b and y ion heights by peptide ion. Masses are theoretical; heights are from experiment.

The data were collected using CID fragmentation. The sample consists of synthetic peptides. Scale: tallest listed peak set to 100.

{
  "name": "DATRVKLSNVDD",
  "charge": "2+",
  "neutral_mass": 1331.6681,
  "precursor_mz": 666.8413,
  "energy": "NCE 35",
  "mz": [249.07,288.12,348.14,392.74,436.25,444.22,445.23,462.18,493.27,523.29,542.81,543.29,549.22,573.81,600.32,609.33,671.38,784.47,790.39,871.50,889.46,985.54,1045.56,1084.61,1146.61],
  "height": [3,2,4,2,5,21,6,8,10,3,35,50,10,22,100,64,25,42,13,15,6,11,1,3,1],
  "annotation": ["y_2","b_3","y_3","b_7++","b_8++","b_4","y_8++","y_4","b_9++","y_9++","b_10++","b_5","y_5","y_10++","b_11++","y_11++","b_6","b_7","y_7","b_8","y_8","b_9","y_9","b_10","y_10"]
}

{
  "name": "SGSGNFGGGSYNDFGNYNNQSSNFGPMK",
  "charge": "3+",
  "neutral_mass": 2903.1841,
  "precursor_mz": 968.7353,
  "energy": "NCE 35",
  "mz": [375.21,403.16,432.23,434.21,498.23,550.23,555.26,579.30,607.25,612.28,664.27,693.34,721.29,750.83,779.34,780.37,808.32,852.88,867.40,910.39,971.39,995.46,1048.94,1085.43,1092.46,1109.50,1120.97,1149.48,1177.99,1200.46,1223.55,1251.52,1308.55,1337.06,1347.52,1380.57,1386.61,1404.55,1500.65,1518.59,1557.68,1681.65,1795.69,1909.74],
  "height": [19,6,50,1,3,12,12,31,4,16,6,51,7,21,76,59,9,56,100,35,1,29,28,21,28,40,9,26,60,40,49,35,7,3,41,6,12,9,6,21,6,13,7,4],
  "annotation": ["y_3","b_5","y_4","y_8++","y_9++","b_6","y_10++","y_5","b_7","y_11++","b_8","y_6","b_9","y_13++","y_14++","y_7","b_10","y_15++","y_8","y_16++","b_11","y_9","y_18++","b_12","y_19++","y_10","y_20++","y_21++","y_22++","b_13","y_11","y_23++","y_24++","y_25++","b_14","y_26++","y_12","b_15","y_13","b_16","y_14","b_17","b_18","b_19"]
}

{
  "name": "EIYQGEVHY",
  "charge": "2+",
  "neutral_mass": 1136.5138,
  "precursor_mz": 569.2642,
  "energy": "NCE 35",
  "mz": [182.08,243.13,319.14,366.67,406.20,418.21,448.20,478.73,504.74,534.26,547.25,591.28,604.27,720.32,732.33,819.39,895.39,956.45],
  "height": [11,8,14,7,5,24,38,16,3,11,16,2,100,2,26,3,33,8],
  "annotation": ["y_1","b_2","y_2","y_6++","b_3","y_3","y_7++","b_8++","y_8++","b_4","y_4","b_5","y_5","b_6","y_6","b_7","y_7","b_8"]
}

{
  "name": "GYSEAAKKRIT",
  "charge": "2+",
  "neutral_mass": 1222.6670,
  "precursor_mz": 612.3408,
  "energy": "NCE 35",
  "mz": [221.09,233.15,308.12,323.22,358.74,389.25,394.26,437.17,458.78,496.27,502.30,508.20,517.35,552.81,579.24,583.83,645.44,707.34,716.48,787.51,835.43,916.56,991.53,1003.59],
  "height": [6,3,7,1,2,29,15,2,18,52,72,5,57,100,11,16,44,2,50,42,12,13,3,12],
  "annotation": ["b_2","y_2","b_3","y_5++","y_6++","y_3","y_7++","b_4","y_8++","b_9++","y_9++","b_5","y_4","b_10++","b_6","y_10++","y_5","b_7","y_6","y_7","b_8","y_8","b_9","y_9"]
}

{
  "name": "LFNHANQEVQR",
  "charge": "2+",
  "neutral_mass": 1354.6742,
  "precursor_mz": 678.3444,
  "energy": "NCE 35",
  "mz": [261.16,303.18,375.20,402.25,491.25,512.26,531.29,548.27,583.30,621.80,659.35,697.34,773.39,825.40,844.43,954.44,981.49,1053.51,1095.53,1181.57],
  "height": [5,8,4,22,55,18,37,85,33,28,18,8,83,8,100,15,35,12,12,9],
  "annotation": ["b_2","y_2","b_3","y_3","y_8++","b_4","y_4","y_9++","b_5","y_10++","y_5","b_6","y_6","b_7","y_7","b_8","y_8","b_9","y_9","b_10"]
}

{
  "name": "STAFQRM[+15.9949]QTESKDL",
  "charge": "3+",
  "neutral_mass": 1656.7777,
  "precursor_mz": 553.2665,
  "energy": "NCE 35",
  "mz": [189.09,247.13,260.12,407.19,410.71,419.70,462.26,483.73,534.25,535.25,562.27,591.30,598.77,626.30,691.35,692.35,699.84,706.34,735.36,763.85,785.88,820.40,967.44],
  "height": [5,1,2,4,1,3,5,5,26,23,8,9,3,26,4,8,55,4,100,11,2,2,2],
  "annotation": ["b_2","y_2","b_3","b_4","y_7++","b_7++","y_4","b_8++","b_9++","b_5","y_9++","y_5","b_10++","y_10++","b_6","y_6","y_11++","b_12++","y_12++","b_13++","y_13++","y_7","y_8"]
}

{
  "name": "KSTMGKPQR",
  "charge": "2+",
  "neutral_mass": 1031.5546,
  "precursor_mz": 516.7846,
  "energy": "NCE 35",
  "mz": [175.12,216.13,303.18,358.70,365.70,400.23,409.22,448.22,452.74,505.24,528.33,585.35,633.34,716.39,817.43,858.45,904.47],
  "height": [4,4,2,2,2,57,17,5,100,23,5,41,26,22,27,8,44],
  "annotation": ["y_1","b_2","y_2","y_6++","b_7++","y_3","y_7++","b_4","y_8++","b_5","y_4","y_5","b_6","y_6","y_7","b_8","y_8"]
}